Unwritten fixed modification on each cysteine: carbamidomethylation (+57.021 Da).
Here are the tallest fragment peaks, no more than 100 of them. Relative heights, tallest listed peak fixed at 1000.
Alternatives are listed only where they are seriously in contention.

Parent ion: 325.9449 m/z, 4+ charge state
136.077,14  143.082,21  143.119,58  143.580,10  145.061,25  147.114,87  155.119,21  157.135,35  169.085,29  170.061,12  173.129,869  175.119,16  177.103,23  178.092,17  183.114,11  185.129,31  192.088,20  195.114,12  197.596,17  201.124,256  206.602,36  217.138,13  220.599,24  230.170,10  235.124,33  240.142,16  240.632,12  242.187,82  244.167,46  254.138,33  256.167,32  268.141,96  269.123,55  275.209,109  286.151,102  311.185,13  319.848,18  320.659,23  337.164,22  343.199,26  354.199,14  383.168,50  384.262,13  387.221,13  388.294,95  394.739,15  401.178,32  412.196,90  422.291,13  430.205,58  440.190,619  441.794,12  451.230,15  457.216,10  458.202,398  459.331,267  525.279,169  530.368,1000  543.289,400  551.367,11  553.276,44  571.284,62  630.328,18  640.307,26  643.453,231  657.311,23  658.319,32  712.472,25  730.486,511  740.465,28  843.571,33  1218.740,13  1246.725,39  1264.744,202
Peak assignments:
147.114: y1 +K
275.209: y2 +K
388.294: y3 +L
459.331: y4 +A
230.170: y4++
530.368: y5 +A
643.453: y6 +L
730.486: y7 +S
244.167: y7+++
843.571: y8 +L
422.291: y8++
286.151: b2 +ER
143.580: b2++
401.178: b3 +N[+0.9840]
458.202: b4 +G
571.284: b5 +L
658.319: b6 +S
712.472: y7-H2O
441.794: y9-H2O++
268.141: b2-H2O
269.123: b2-NH3
383.168: b3-H2O
192.088: b3-H2O++
440.190: b4-H2O
220.599: b4-H2O++
553.276: b5-H2O
640.307: b6-H2O
320.659: b6-H2O++
430.205: a4
543.289: a5
630.328: a6
143.082: internal AA
157.135: internal LA-CO
173.129: internal LS-CO
183.114: internal LS-H2O
185.129: internal LA
201.124: internal LS
242.187: internal LK
256.167: internal LAA
343.199: internal SLAA
384.262: internal AALK
Putative IDs: {"ERN[+0.9840]GLSLAALKK": 0.99}
PTMs: deamidation on N3 | Formula: C56H101N17O18 | Theoretical neutral mass: 1299.7510 Da | Precursor error: -0.4 ppm | Protein's organism: Homo sapiens | Observed mass: 1299.750 Da

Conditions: The sample was sourced from Homo sapiens. Protease used: trypsin. For these measurements the instrument was Orbitrap Exploris 480. Where isotope peaks gave a fragment's charge, it was converted to its singly charged m/z.